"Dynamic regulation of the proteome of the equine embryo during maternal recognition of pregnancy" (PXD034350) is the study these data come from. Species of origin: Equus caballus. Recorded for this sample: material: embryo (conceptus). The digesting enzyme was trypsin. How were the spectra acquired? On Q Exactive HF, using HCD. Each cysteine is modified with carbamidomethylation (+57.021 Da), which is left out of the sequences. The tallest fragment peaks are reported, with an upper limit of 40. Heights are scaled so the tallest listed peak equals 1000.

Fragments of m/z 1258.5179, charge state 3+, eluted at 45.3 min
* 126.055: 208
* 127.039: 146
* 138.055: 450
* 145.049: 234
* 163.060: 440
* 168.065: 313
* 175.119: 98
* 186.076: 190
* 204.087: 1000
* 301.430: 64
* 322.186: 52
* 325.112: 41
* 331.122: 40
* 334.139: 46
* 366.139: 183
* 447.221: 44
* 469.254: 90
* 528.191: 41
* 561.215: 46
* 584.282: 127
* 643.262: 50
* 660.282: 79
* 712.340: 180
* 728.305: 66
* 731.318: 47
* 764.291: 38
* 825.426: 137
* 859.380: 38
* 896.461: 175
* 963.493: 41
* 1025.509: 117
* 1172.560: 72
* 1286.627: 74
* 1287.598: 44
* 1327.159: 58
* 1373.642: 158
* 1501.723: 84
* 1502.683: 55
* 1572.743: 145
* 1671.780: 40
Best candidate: no reliable match
Precursor neutral mass: 3772.532 Da